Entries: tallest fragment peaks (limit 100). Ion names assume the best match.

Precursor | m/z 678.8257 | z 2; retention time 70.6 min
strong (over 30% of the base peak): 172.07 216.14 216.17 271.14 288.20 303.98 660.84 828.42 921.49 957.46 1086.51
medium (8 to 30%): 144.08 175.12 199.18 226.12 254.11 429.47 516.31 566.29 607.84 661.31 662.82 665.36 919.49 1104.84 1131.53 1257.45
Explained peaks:
m/z 175.12: y1
m/z 288.20: y2
m/z 566.29: y4
m/z 665.36: y5
m/z 828.42: y6
m/z 957.46: y7
m/z 1086.51: y8
m/z 172.07: b2
m/z 271.14: b3
m/z 254.11: b3-NH3
m/z 144.08: a2
Ranking:
#1 NGVEEYVYDLR - 99%
Chemical formula: C60H89N15O21
Error: +0.8 ppm
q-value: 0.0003
Species: Danio rerio
Order taken from the database: N1-G2, Y8-D9

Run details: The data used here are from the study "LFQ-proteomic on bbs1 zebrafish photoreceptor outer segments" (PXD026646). Species: Danio rerio. Conditions of this sample: material: photoreceptor outer segments (retina); genotype: wild type sibling; time: adult, 5 months; extract: sucrose gradient enriched outer segments. The enzyme used for digestion was trypsin. Tandem mass spectra were obtained on Q Exactive HF by means of HCD fragmentation.